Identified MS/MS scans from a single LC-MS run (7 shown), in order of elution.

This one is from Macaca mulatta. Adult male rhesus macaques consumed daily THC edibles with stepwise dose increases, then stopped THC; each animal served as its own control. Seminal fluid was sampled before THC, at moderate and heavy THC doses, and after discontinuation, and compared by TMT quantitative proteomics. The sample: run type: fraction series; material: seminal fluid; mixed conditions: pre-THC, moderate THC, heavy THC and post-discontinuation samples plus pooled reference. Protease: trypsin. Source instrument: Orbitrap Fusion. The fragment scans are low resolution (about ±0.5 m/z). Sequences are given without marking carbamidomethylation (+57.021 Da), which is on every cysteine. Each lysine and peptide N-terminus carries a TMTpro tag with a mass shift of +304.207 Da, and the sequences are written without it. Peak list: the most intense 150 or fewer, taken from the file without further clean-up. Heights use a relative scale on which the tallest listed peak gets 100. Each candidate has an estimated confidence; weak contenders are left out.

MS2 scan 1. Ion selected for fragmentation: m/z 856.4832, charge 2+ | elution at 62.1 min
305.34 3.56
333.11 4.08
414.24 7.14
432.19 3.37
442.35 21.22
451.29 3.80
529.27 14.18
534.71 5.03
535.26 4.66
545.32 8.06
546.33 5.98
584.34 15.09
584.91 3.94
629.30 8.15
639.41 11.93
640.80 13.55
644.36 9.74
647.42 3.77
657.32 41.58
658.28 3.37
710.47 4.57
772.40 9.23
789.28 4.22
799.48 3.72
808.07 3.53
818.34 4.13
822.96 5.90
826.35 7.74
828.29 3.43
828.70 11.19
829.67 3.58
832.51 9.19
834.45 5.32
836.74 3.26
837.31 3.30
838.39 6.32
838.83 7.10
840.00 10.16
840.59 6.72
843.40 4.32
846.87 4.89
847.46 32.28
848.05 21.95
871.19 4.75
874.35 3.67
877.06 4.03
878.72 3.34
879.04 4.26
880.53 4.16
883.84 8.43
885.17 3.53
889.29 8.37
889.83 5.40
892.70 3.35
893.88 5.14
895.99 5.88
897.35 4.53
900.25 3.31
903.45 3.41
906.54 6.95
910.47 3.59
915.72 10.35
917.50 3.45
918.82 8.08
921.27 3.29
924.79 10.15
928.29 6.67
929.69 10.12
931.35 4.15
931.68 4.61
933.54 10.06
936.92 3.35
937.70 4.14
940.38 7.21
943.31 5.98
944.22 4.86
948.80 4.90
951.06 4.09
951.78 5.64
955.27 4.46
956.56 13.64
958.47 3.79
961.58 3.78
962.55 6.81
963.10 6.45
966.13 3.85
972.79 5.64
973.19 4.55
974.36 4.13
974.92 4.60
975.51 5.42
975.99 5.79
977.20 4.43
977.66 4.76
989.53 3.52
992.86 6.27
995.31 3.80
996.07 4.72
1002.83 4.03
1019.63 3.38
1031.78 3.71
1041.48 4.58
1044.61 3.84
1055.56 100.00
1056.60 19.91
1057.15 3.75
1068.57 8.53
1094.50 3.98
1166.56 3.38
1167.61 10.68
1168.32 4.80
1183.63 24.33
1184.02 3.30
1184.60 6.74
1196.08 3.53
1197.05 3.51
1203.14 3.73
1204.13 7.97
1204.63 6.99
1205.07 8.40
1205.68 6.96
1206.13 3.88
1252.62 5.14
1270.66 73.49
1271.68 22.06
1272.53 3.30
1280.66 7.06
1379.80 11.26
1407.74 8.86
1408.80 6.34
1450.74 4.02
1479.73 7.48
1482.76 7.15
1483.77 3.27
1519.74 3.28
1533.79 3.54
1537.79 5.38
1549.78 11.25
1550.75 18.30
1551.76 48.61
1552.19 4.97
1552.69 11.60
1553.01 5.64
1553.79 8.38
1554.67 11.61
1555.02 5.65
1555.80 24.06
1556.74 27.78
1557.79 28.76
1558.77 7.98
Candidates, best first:
1. HSQPWQVLVASR [99%]
Marked peaks:
333.11  y3
432.19  y4
442.35  b1
529.27  b2
545.32  y5
584.34  b7++
629.30  a3
639.41  b3-H2O
640.80  b8++
644.36  y6
657.32  b3
658.28  b3 iso1
772.40  y7
847.46  precursor-H2O++
958.47  y8
1055.56  y9
1056.60  y9 iso1
1068.57  b6
1166.56  y10-NH3
1167.61  b7
1183.63  y10
1270.66  y11
1271.68  y11 iso1
1280.66  b8
1379.80  b9
1450.74  b10
1537.79  b11

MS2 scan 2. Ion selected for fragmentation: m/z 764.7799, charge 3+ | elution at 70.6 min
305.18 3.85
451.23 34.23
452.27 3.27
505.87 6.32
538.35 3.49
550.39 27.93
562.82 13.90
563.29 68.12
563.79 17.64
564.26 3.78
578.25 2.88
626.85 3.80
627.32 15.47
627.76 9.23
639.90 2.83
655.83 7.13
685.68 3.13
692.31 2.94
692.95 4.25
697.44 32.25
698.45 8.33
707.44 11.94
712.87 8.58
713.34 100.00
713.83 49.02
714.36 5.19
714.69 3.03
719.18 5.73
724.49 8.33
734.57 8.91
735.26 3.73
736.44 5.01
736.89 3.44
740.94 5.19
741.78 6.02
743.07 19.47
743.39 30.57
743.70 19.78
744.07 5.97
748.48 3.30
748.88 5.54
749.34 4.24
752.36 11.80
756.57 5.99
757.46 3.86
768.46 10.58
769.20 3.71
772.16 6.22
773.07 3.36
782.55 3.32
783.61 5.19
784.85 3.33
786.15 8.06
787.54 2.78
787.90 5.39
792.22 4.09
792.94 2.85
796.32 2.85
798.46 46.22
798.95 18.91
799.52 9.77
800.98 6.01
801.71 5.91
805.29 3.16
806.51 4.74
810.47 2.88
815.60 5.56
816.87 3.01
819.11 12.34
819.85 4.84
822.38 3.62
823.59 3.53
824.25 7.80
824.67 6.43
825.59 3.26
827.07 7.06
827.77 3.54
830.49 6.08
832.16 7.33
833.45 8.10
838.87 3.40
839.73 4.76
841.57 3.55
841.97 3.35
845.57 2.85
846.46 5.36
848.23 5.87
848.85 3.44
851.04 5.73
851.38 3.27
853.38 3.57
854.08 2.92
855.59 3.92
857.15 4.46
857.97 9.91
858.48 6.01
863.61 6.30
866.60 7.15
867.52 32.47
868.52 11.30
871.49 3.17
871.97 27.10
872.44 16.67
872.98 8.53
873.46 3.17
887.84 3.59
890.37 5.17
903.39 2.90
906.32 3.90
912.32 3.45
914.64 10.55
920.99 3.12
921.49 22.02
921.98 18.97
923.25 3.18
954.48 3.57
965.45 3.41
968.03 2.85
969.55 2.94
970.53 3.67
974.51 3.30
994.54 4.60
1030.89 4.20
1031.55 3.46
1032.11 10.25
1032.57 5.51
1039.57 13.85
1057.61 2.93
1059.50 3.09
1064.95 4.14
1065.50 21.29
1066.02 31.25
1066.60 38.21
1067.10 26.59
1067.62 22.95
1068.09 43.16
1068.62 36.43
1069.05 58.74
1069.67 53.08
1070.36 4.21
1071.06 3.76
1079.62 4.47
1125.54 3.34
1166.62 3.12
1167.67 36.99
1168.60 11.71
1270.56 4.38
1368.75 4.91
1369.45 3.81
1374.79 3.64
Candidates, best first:
1. CLKDGAGDVAFVK [99%]
Marked peaks:
451.23  y1
452.27  y1 iso1
550.39  y2
563.29  b4++
578.25  b2
627.32  b6++
697.44  y3
698.45  y3 iso1
713.34  b8++
768.46  y4
798.46  b10++
857.97  y11++
867.52  y5
868.52  y5 iso1
871.97  b11++
914.64  y12++
921.49  b12++
1039.57  y7
1167.67  y9
1168.60  y9 iso1

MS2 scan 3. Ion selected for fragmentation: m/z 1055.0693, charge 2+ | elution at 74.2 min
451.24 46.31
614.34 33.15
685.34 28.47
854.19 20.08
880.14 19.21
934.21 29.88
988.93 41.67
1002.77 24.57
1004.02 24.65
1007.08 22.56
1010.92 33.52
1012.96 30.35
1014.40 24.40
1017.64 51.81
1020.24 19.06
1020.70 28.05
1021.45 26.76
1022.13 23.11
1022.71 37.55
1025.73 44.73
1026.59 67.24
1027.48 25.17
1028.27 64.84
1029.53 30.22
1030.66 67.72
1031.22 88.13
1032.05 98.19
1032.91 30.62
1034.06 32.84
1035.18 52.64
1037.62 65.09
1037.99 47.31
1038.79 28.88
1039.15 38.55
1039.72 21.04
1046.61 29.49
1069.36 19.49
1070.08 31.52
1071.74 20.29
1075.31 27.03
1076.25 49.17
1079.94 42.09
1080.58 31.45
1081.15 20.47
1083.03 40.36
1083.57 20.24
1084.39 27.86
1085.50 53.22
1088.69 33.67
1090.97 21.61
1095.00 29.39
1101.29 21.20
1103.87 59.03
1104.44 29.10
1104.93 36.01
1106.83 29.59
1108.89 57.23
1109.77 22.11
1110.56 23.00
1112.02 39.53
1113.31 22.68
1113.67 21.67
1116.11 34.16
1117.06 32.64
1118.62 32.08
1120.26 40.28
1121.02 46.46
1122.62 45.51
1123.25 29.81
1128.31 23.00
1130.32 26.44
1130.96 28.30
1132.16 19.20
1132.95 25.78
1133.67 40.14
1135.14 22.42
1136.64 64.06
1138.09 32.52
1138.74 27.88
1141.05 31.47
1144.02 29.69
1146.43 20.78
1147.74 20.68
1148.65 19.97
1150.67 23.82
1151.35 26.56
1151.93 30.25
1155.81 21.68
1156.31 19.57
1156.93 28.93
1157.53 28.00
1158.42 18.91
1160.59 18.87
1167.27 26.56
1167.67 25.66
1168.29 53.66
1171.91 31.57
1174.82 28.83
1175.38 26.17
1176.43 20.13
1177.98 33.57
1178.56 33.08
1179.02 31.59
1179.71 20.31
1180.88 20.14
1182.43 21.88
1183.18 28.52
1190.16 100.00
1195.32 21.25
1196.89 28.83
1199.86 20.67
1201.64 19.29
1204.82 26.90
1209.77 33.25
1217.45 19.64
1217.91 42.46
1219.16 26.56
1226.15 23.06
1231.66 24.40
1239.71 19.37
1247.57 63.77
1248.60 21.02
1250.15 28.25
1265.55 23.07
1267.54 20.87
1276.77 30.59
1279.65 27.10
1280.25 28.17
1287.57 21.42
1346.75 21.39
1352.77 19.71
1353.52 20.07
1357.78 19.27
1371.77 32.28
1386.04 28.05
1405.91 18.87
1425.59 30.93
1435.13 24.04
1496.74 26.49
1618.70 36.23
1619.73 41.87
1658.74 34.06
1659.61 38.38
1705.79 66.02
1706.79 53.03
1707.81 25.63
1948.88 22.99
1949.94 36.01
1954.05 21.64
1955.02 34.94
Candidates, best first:
1. VSPSFSQNCLAYK [90%]
Marked peaks:
451.24  y1
614.34  y2
685.34  y3
1037.62  b7
1287.57  y8
1618.70  y11
1619.73  y11 iso1
1658.74  b12
1659.61  b12 iso1
1705.79  y12
1706.79  y12 iso1

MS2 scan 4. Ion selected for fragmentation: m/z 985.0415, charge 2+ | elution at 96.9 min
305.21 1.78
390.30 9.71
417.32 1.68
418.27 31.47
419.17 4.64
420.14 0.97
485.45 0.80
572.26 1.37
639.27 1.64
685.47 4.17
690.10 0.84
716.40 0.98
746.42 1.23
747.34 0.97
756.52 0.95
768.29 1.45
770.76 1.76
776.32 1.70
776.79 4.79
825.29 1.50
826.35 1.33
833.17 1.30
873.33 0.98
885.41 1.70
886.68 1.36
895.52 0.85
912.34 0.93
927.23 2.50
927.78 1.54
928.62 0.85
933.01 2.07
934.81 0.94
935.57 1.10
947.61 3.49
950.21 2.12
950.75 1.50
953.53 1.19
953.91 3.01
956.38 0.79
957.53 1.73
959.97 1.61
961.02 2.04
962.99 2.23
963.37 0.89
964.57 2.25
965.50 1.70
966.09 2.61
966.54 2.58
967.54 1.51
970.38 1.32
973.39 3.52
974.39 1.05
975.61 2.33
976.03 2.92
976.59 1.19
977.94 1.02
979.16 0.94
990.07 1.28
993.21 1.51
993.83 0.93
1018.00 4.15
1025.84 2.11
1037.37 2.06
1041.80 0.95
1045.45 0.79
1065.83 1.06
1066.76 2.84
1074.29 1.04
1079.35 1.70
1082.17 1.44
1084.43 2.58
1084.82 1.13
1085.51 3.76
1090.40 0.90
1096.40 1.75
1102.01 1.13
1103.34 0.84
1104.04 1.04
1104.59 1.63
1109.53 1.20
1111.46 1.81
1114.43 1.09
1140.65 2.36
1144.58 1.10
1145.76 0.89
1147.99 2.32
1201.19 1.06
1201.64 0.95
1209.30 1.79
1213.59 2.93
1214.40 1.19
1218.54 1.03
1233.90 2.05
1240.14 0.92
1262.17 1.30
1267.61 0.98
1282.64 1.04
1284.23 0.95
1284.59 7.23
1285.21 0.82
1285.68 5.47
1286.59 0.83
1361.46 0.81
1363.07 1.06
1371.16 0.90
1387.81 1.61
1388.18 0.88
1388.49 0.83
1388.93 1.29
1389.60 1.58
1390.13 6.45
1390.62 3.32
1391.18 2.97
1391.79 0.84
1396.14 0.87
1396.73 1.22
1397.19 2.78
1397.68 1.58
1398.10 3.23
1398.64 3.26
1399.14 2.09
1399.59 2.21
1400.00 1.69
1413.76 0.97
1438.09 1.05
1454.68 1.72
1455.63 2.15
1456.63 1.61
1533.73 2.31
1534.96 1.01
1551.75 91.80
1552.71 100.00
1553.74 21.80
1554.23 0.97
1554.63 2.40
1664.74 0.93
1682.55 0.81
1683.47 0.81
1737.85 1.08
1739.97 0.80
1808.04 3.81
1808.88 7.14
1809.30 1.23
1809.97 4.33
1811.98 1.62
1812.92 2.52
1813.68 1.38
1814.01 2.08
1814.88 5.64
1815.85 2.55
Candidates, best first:
1. IPGIAETGTWTYSLR [99%]
Marked peaks:
390.30  a1
418.27  b1
419.17  b1 iso1
685.47  b4
966.54  y8-NH3
967.54  y8-NH3 iso1
976.03  precursor-H2O++
1084.43  y9
1213.59  y10
1214.40  y10 iso1
1284.59  y11
1533.73  y14-H2O
1551.75  y14
1552.71  y14 iso1

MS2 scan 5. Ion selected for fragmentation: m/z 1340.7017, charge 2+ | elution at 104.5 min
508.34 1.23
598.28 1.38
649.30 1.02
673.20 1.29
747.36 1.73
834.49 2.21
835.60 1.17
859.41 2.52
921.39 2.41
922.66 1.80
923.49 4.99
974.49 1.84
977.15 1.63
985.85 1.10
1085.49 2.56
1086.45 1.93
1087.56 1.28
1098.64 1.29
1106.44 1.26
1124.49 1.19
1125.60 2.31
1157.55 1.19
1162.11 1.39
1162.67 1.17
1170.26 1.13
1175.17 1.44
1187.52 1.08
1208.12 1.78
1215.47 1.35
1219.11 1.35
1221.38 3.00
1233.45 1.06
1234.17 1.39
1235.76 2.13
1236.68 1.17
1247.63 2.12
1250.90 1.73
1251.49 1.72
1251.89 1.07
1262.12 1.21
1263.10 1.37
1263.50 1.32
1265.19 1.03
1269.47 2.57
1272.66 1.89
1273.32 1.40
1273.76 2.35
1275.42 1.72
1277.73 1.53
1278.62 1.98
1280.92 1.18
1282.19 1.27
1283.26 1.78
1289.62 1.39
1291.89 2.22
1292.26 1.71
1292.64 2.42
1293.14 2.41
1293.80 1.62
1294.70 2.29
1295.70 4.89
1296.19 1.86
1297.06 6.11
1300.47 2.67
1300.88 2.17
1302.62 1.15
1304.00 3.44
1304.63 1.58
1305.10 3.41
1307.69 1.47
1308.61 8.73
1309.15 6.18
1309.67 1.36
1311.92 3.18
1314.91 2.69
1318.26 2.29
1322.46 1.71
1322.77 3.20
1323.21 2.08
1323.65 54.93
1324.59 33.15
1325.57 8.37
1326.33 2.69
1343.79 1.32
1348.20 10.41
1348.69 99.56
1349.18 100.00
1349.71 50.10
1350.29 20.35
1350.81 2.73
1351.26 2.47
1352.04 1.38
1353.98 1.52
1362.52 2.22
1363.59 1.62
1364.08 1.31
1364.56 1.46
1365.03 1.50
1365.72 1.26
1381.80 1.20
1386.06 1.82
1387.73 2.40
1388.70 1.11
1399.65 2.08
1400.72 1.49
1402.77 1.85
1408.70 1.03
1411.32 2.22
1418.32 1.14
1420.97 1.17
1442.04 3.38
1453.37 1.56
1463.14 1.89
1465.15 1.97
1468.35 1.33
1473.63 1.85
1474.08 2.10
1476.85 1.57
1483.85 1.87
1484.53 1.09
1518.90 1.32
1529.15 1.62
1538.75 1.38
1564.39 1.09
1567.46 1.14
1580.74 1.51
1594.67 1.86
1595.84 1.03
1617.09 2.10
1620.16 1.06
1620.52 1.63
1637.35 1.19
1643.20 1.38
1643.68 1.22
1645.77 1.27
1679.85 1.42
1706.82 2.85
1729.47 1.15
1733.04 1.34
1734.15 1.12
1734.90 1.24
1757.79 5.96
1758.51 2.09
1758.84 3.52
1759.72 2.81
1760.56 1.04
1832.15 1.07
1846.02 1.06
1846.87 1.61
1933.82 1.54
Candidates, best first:
1. DTILNINFQCAYPLDM[Oxidation]K [90%]
Marked peaks:
923.49  y5
1235.76  b8
1236.68  b8 iso1
1300.47  y8-NH3
1706.82  y11
1757.79  b12

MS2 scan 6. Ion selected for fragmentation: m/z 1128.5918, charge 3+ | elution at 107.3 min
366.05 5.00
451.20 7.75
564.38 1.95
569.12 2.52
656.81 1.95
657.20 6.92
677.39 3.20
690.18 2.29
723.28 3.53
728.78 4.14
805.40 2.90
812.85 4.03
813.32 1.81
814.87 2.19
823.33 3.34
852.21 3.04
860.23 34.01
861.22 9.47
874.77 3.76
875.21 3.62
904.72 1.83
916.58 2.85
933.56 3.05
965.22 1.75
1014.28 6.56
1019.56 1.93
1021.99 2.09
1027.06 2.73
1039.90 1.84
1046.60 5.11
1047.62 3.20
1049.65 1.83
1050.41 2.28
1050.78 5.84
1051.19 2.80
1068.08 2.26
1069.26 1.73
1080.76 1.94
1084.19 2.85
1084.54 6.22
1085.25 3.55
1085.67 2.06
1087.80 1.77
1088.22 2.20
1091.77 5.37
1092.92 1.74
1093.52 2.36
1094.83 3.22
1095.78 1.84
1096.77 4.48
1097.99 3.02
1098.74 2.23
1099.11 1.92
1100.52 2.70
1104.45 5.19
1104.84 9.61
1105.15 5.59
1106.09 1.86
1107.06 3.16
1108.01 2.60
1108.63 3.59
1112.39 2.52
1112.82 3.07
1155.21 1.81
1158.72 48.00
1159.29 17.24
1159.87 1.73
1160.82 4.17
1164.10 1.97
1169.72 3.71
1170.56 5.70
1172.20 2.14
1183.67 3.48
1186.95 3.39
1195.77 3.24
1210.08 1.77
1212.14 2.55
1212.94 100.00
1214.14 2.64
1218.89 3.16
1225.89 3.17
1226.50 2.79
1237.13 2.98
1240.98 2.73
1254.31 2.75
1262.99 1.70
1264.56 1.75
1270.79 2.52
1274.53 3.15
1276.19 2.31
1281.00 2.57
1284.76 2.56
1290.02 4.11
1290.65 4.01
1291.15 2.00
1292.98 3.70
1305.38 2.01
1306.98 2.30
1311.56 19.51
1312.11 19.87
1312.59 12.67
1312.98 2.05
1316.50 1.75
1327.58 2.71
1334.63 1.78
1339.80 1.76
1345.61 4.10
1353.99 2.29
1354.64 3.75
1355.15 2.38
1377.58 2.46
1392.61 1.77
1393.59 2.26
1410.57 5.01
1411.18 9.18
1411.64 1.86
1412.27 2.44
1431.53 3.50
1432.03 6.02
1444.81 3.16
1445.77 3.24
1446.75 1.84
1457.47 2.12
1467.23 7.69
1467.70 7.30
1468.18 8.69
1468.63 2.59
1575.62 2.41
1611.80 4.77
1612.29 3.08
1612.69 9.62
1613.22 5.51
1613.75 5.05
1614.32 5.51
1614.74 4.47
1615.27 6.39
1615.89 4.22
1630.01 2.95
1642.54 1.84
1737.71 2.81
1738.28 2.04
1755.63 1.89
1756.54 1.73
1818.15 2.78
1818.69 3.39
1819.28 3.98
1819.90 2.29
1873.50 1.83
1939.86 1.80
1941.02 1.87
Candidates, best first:
1. EQNFCESQESVIALCTHLQQLIK [90%]
Marked peaks:
451.20  y1
677.39  y3
823.33  b4
933.56  y5
1046.60  y6
1047.62  y6 iso1
1112.39  b6
1183.67  y7
1284.76  y8
1327.58  b8
1411.18  b21++
1444.81  y9
1445.77  y9 iso1

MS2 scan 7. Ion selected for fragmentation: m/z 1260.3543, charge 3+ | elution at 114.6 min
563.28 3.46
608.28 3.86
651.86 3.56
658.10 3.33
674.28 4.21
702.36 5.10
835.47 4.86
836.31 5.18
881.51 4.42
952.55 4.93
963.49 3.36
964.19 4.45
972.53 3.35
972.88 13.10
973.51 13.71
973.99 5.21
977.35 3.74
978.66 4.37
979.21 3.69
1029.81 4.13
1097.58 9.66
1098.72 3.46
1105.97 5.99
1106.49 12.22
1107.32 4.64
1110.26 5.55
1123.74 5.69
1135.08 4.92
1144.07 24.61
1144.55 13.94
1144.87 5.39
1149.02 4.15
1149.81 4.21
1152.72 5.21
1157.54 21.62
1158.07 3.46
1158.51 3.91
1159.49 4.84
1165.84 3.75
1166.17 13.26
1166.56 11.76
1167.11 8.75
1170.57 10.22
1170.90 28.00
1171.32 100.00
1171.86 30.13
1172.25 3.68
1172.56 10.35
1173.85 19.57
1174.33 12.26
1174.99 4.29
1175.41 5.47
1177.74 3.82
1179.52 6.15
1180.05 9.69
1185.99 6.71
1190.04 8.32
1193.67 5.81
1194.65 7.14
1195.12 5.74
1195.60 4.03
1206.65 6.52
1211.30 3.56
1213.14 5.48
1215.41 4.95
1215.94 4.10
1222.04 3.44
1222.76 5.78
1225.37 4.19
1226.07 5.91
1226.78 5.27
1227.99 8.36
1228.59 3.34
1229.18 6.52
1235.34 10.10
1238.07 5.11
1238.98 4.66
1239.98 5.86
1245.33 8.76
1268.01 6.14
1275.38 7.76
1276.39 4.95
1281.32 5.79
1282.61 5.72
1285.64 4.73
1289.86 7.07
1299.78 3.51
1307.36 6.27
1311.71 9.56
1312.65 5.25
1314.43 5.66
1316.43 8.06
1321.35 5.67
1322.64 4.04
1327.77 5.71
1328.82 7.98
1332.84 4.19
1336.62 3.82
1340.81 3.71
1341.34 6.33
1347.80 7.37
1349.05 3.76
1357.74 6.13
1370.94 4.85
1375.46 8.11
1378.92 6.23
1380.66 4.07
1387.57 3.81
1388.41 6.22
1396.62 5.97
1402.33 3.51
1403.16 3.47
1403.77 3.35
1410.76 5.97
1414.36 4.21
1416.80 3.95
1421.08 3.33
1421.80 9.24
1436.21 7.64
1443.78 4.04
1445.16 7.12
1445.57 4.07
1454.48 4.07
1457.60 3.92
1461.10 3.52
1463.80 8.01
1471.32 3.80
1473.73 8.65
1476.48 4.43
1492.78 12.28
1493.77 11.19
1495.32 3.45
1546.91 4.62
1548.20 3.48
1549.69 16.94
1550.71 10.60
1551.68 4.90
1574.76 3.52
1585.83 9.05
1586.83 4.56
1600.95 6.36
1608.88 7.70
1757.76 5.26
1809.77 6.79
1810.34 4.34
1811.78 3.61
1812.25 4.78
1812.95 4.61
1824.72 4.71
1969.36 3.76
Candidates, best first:
1. AYYHLLEQVAPKGDEEGIPAVVIDMSGLR [99%]
Marked peaks:
563.28  y5
702.36  b3
952.55  b5
1097.58  b14++
1144.07  y19++
1157.54  y11
1166.56  a7
1170.90  y20-H2O++
1180.05  y20++
1194.65  b7
1311.71  b18++
1322.64  b8
1327.77  y13
1421.80  b9
1492.78  b10
1493.77  b10 iso1
1585.83  y15
1586.83  y15 iso1
1757.76  y17